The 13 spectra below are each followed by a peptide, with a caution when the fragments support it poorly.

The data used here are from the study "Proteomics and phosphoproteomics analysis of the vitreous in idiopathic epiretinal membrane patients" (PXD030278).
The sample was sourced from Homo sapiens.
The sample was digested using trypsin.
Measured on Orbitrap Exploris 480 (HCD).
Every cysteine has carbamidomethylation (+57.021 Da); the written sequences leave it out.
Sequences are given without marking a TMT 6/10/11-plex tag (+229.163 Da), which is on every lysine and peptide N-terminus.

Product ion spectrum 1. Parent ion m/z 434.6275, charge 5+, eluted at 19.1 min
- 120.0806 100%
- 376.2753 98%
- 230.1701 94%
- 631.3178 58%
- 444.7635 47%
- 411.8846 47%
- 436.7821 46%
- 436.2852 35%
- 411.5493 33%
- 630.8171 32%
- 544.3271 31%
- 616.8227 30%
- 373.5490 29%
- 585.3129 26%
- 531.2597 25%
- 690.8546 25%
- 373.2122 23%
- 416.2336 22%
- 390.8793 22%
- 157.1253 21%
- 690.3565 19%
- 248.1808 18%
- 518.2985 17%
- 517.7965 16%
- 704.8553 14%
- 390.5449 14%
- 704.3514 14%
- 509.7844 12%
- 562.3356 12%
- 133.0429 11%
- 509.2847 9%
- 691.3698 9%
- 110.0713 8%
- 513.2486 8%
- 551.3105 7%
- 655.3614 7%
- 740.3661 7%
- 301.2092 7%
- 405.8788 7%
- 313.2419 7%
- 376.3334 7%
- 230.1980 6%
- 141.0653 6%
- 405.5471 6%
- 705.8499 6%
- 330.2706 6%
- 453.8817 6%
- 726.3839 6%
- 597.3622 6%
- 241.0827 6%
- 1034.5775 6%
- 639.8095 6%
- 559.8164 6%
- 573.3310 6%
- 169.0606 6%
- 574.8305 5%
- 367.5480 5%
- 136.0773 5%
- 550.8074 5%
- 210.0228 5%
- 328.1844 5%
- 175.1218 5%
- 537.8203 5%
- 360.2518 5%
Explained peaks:
y1 376.2753
y3 562.3356
b1 301.2092
b2 416.2336
b3 531.2597
b4^2 444.7635
b5^2 509.2847
b6^2 550.8074
b7^2 630.8171
b8^2 704.3514
y3-H2O 544.3271
b3-H2O 513.2486
immonium F 120.0806
immonium C(cam) 133.0429
whole tag 230.1701
b8^2 iso1 704.8553
Candidate: ADDKET[Dehydrated]CFAEEGK
How sure: medium, 80%
Alternatives: ADDKE[Dehydrated]TCFAEEGK (very low, 5%); anything else (very low, 15%)
Positional isomers that this scan does not fully resolve.

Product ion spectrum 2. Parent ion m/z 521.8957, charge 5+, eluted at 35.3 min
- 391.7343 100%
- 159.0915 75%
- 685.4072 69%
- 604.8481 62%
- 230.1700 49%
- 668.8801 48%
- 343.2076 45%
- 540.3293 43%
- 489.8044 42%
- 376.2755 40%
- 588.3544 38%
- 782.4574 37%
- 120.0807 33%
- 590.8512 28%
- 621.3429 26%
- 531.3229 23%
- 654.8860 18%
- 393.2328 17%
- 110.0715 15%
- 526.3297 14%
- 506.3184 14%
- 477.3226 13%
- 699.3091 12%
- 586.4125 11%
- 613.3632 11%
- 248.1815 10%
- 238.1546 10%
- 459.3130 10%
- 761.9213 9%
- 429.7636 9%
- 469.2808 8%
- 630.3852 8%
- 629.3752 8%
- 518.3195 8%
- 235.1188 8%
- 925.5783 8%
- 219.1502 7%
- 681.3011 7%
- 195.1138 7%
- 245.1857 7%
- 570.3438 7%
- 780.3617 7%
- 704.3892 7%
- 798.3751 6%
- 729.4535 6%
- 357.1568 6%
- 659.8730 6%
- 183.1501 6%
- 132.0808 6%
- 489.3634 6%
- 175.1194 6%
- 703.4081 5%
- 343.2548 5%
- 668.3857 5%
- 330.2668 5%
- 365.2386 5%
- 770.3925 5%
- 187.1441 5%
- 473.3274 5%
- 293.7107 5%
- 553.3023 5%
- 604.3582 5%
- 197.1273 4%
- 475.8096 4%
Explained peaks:
y1 376.2755
y2 477.3226
y3 588.3544
y4 685.4072
y4^2 343.2076
y5 782.4574
y5^2 391.7343
b1 393.2328
b2 506.3184
b3 621.3429
b4^2 489.8044
b5^2 540.3293
b6^2 604.8481
b7^2 668.8801
b8^2 761.9213
y2-H2O 459.3130
y3-H2O 570.3438
y4-NH3 668.3857
b5-H2O^2 531.3229
b7-H2O^2 659.8730
a1 365.2386
int. PP 195.1138
immonium W 159.0915
whole tag 230.1700
Candidate: YLDKTEQWSTLPPE[Dehydrated]TK
How sure: fairly high, 85%
Alternatives: YLDKTEQWSTLPPET[Dehydrated]K (very low, 5%)
Positional isomers that this scan does not fully resolve.

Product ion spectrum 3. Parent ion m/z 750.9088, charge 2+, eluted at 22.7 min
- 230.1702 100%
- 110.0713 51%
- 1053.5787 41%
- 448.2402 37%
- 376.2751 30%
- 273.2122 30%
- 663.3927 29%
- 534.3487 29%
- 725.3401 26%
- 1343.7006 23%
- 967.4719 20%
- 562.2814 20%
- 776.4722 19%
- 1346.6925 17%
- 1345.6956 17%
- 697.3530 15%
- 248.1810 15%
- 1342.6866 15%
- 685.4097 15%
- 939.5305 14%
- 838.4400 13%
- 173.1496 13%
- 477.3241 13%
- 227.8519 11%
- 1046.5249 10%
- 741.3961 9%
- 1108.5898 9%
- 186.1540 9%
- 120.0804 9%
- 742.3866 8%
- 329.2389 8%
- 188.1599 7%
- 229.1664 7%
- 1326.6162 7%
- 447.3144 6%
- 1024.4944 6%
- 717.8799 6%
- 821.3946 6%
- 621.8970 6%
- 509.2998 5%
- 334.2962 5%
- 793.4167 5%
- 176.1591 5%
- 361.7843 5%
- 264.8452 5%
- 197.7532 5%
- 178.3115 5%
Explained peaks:
y1 376.2751
y2 477.3241
y3 534.3487
y4 663.3927
y5 776.4722
y6 939.5305
y7 1053.5787
b1 448.2402
b2 562.2814
b3 725.3401
b4 838.4400
b5 967.4719
b6 1024.4944
b4-NH3 821.3946
a3 697.3530
precursor-NH3^2 742.3866
whole tag 230.1702
Candidate: W[Dioxidation]NYIEGTK
How sure: fairly high, 90%

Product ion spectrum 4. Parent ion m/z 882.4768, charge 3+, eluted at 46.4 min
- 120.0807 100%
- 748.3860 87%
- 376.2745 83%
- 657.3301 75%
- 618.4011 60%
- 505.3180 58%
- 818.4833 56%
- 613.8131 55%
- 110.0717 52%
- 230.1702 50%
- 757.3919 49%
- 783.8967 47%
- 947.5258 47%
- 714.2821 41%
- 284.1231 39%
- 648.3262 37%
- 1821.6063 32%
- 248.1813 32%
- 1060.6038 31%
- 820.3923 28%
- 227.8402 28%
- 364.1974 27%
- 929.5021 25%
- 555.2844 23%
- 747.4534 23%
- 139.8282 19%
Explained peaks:
y1 376.2745
y2 505.3180
y3 618.4011
y4 747.4534
y5 818.4833
y6 947.5258
y7 1060.6038
b4^2 364.1974
b8^2 613.8131
b9^2 657.3301
b11^2 757.3919
y6-H2O 929.5021
b9-H2O^2 648.3262
b11-H2O^2 748.3860
b12-H2O^2 783.8967
whole tag 230.1702
Candidate: RPEDQELESLSAIEAELEK at M+1
How sure: high, 99%

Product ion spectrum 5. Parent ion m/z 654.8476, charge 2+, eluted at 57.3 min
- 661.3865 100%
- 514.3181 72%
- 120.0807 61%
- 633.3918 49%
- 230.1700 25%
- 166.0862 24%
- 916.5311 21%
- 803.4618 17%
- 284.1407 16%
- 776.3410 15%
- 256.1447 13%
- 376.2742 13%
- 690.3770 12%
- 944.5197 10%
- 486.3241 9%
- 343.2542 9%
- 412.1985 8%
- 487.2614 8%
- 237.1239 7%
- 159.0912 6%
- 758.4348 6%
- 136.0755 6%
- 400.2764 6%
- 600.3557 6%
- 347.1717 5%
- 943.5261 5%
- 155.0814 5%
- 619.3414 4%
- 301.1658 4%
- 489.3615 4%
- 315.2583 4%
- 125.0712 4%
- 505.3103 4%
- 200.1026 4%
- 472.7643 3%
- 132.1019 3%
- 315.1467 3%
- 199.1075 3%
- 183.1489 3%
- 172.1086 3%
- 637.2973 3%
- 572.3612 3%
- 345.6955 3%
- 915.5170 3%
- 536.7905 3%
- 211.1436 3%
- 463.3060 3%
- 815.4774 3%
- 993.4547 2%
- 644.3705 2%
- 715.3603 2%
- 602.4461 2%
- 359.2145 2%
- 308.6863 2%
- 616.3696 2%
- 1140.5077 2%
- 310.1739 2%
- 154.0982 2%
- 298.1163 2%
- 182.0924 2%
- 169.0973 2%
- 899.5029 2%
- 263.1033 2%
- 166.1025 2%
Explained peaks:
y1 166.0862
y2 237.1239
b1 343.2542
b2 400.2764
b3 514.3181
b4 661.3865
b5 758.4348
b6 944.5197
y3-H2O 347.1717
a1 315.2583
a3 486.3241
a4 633.3918
int. QA-CO 172.1086
int. QA 200.1026
int. PW-CO 256.1447
int. PW 284.1407
int. WQ 315.1467
int. PWQ 412.1985
immonium F 120.0807
immonium W 159.0912
whole tag 230.1700
Candidate: LGNFPWQAF
How sure: high, 99%

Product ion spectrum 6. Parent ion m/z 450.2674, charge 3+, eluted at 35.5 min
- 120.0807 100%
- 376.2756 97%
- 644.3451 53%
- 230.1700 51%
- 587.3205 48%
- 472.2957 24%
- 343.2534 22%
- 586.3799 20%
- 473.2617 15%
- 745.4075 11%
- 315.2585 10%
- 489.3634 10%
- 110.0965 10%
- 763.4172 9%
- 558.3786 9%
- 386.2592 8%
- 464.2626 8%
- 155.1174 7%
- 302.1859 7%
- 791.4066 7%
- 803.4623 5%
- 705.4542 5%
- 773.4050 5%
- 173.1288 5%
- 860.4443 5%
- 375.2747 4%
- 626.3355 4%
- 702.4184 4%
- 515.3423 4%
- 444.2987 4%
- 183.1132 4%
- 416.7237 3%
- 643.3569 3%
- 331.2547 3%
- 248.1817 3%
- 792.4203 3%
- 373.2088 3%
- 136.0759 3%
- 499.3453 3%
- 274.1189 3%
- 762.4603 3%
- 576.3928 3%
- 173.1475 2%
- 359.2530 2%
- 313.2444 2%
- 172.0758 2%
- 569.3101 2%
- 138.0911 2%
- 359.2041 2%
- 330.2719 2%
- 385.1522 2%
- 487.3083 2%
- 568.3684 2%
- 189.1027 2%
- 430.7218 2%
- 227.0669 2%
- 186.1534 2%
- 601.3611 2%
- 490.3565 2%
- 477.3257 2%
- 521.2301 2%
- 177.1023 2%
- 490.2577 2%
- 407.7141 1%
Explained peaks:
y1 376.2756
y2 489.3634
y3 558.3786
y4 705.4542
y5 762.4603
b1 343.2534
b2 472.2957
b3 587.3205
b4 644.3451
b5 791.4066
b6 860.4443
y1-NH3 359.2530
b3-H2O 569.3101
b4-H2O 626.3355
b5-H2O 773.4050
a1 315.2585
a2 444.2987
a5 763.4172
int. S[Dehydrated]L-CO 155.1174
int. S[Dehydrated]L 183.1132
int. GFS[Dehydrated] 274.1189
immonium F 120.0807
whole tag 230.1700
Candidate: IEDGFS[Dehydrated]LK
How sure: fairly high, 85%
Alternatives: anything else (very low, 15%)

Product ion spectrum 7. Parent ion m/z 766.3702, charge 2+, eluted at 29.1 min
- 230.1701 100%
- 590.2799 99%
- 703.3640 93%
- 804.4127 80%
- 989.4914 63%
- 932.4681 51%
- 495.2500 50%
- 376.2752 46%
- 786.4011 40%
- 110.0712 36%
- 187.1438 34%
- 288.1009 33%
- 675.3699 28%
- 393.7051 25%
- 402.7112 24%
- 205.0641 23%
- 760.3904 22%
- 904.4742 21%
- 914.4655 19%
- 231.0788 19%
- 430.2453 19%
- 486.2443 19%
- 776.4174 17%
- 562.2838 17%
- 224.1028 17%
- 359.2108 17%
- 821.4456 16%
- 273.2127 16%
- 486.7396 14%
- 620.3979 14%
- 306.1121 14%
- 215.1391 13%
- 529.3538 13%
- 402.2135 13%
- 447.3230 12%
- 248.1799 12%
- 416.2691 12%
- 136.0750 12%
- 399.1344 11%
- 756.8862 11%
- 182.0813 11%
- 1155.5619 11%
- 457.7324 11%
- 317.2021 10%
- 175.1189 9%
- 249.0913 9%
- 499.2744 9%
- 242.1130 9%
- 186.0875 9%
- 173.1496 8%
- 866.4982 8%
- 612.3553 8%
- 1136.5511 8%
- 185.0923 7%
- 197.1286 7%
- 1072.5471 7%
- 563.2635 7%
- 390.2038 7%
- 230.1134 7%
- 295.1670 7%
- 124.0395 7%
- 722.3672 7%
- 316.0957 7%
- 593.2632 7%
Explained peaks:
y1 182.0813
y2 295.1670
b1 359.2108
b2 430.2453
b3 590.2799
b4 703.3640
b5 804.4127
b6 932.4681
b7 989.4914
b5-H2O 786.4011
b6-H2O 914.4655
a3 562.2838
a4 675.3699
a5 776.4174
a6 904.4742
int. GM[Oxidation]T-H2O 288.1009
int. GM[Oxidation]T 306.1121
immonium Y 136.0750
whole tag 230.1701
Candidate: EACLTQGM[Oxidation]TLY
How sure: high, 99%

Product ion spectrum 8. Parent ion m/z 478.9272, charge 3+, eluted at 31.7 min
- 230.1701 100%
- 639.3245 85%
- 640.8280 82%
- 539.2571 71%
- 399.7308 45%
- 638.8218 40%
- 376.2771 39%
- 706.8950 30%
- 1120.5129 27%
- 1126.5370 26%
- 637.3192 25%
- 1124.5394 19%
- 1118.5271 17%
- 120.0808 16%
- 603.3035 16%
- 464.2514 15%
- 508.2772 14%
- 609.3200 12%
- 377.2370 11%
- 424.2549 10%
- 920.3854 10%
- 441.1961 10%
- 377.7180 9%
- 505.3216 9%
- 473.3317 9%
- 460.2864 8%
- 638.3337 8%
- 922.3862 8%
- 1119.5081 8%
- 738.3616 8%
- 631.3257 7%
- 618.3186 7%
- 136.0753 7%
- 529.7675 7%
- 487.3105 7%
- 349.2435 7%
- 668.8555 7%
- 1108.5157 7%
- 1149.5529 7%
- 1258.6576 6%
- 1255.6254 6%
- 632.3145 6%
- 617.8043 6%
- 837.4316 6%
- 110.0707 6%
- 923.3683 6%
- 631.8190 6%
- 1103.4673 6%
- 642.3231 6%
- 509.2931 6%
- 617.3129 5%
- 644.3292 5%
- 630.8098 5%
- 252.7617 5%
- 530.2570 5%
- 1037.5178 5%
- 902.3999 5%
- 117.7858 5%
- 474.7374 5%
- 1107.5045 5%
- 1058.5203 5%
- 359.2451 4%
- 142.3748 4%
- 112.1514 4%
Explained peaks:
y1 376.2771
y5^2 399.7308
y6^2 464.2514
y7 1058.5203
y7^2 529.7675
b1 377.2370
b2 508.2772
b3 637.3192
b4 738.3616
b5 837.4316
y1-NH3 359.2451
y2-H2O 509.2931
a1 349.2435
a3 609.3200
immonium F 120.0808
whole tag 230.1701
Candidate: FMETVAEK and a sodium ion in place of a proton (+21.982 Da), position not fixed by the fragments
How sure: fairly high, 90%

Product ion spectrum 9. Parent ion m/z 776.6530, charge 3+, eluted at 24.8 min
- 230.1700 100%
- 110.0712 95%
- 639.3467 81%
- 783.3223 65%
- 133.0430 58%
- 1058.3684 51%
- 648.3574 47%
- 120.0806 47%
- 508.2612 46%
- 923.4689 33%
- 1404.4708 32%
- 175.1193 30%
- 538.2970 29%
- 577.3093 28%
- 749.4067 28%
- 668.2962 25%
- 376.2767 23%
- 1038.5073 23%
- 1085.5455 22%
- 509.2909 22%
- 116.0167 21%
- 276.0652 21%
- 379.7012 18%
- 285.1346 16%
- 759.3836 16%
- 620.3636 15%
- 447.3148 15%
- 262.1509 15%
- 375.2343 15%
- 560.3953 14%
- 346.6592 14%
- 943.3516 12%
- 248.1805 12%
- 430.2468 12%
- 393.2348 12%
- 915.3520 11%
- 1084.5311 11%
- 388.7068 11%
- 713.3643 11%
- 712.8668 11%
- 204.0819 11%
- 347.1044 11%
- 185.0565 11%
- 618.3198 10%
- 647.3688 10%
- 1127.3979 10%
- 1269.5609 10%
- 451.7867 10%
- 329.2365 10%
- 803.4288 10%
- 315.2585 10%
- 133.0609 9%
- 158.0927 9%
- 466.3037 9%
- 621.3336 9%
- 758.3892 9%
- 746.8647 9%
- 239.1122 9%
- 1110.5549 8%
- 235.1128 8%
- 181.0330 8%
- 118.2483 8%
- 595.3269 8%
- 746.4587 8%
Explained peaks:
y1 175.1193
y2 262.1509
y3 375.2343
y4 538.2970
y5 639.3467
y6^2 388.7068
y7 923.4689
y8 1038.5073
y10 1269.5609
b1 393.2348
b2 508.2612
b3 668.2962
b4 783.3223
b5 943.3516
b6 1058.3684
b9 1404.4708
y1-NH3 158.0927
y5-H2O 621.3336
y6-H2O 758.3892
y6-NH3 759.3836
y6-H2O^2 379.7012
a5 915.3520
int. HT 239.1122
int. DC 276.0652
int. FH 285.1346
int. DCA 347.1044
immonium H 110.0712
immonium F 120.0806
immonium C(cam) 133.0430
whole tag 230.1700
Candidate: YDCDCDCADFHTYLSR at M+1
How sure: high, 99%

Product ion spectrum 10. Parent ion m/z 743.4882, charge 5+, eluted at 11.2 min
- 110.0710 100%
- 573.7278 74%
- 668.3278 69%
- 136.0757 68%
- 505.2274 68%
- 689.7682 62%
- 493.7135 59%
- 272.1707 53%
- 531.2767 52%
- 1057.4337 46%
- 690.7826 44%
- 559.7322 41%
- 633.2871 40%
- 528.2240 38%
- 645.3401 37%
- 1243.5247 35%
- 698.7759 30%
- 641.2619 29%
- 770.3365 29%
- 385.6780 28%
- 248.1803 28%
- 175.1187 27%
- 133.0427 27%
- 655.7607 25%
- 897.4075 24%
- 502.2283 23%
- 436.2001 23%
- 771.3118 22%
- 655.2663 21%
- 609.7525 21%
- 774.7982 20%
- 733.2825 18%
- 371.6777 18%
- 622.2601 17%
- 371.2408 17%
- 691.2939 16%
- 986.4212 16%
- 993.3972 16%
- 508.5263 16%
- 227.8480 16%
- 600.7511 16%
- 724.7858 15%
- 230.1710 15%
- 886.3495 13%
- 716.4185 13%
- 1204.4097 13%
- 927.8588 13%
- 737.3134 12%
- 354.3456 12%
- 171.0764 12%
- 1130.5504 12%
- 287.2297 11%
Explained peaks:
y1 175.1187
y2 272.1707
y3 371.2408
y4 531.2767
y5 668.3278
y7 897.4075
y8 1057.4337
y9 1243.5247
y9^2 622.2601
y10^2 690.7826
b2 505.2274
b3 633.2871
b4 770.3365
b4^2 385.6780
b5^2 436.2001
b6 986.4212
b6^2 493.7135
b7^2 573.7278
b8^2 655.2663
b9^2 698.7759
b9-H2O^2 689.7682
immonium H 110.0710
immonium C(cam) 133.0427
immonium Y 136.0757
whole tag 230.1710
Candidate: CDQHTDCYSCTANTNDCHWCNDHCVPR at M+1
How sure: fairly high, 90%

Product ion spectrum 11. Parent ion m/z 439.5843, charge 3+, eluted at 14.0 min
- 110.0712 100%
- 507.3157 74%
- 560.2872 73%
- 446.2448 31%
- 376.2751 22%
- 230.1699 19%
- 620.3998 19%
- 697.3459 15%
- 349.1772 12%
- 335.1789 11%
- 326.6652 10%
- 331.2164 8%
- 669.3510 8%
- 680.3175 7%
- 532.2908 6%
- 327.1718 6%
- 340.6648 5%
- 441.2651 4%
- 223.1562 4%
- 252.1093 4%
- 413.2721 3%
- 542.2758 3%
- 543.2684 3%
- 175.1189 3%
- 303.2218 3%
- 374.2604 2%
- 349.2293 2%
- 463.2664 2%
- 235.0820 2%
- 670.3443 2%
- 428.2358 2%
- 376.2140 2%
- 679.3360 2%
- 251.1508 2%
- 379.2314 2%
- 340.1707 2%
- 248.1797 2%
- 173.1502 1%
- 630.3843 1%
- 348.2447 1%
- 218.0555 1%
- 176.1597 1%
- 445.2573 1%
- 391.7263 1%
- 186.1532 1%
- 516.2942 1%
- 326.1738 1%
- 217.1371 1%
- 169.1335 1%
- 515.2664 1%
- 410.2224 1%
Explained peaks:
y1 376.2751
y2 507.3157
y3 620.3998
y4^2 379.2314
b1 331.2164
b2 446.2448
b3 560.2872
b4 697.3459
b4^2 349.1772
b2-H2O 428.2358
b3-H2O 542.2758
b4-H2O 679.3360
b4-NH3 680.3175
b4-H2O^2 340.1707
b4-NH3^2 340.6648
a1 303.2218
a3 532.2908
a4 669.3510
int. HI-CO 223.1562
int. HI 251.1508
int. NH 252.1093
immonium H 110.0712
whole tag 230.1699
Candidate: TN[Deamidated]NHIMK
How sure: fairly high, 95%
Alternatives: TNN[Deamidated]HIMK (very low, 5%)
Positional isomers that this scan does not fully resolve.

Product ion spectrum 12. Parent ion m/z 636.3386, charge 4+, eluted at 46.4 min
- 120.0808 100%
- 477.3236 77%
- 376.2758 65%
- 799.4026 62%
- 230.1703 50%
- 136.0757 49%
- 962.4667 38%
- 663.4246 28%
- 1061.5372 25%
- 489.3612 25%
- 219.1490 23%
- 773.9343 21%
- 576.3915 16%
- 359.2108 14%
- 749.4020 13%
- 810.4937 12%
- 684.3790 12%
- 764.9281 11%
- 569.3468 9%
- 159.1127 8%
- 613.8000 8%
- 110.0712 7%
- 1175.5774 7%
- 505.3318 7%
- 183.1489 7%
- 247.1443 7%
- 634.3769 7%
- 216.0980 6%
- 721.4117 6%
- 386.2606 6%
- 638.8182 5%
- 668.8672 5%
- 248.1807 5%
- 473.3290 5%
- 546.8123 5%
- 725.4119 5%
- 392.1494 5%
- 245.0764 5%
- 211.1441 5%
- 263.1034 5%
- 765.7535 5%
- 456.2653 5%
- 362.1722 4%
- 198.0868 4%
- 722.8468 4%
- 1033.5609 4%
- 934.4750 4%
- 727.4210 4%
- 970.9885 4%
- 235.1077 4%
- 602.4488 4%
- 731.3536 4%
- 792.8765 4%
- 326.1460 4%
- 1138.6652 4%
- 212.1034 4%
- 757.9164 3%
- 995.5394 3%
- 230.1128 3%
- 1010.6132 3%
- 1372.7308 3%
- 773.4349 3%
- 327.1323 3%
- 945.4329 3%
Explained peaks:
y1 376.2758
y2 477.3236
y3 576.3915
y4 663.4246
y5 810.4937
y7 1010.6132
y9 1138.6652
b1 359.2108
b2 456.2653
b3 569.3468
b4 684.3790
b5 799.4026
b6 962.4667
b7 1061.5372
b8 1175.5774
a6 934.4750
int. PL-CO 183.1489
int. NT-H2O 198.0868
int. PL 211.1441
int. TQ-H2O 212.1034
int. NT 216.0980
int. TQ 230.1128
int. FS 235.1077
immonium F 120.0808
immonium Y 136.0757
whole tag 230.1703
Candidate: EPLDDYVNTQGASLFSVTK
How sure: high, 99%

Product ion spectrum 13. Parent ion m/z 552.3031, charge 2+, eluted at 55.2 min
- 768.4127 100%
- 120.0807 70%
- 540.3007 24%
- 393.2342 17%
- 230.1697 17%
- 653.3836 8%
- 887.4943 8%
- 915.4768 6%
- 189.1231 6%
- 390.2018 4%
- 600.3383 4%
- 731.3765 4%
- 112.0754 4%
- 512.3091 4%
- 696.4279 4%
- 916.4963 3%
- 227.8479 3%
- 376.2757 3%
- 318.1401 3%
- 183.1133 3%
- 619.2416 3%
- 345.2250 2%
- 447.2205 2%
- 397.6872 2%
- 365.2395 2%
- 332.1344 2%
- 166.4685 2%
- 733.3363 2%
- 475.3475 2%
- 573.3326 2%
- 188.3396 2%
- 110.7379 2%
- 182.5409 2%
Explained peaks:
y2 189.1231
b1 393.2342
b2 540.3007
b3 653.3836
b4 768.4127
b5 915.4768
a1 365.2395
a2 512.3091
immonium F 120.0807
whole tag 230.1697
Candidate: YFIDFVA
How sure: fairly high, 95%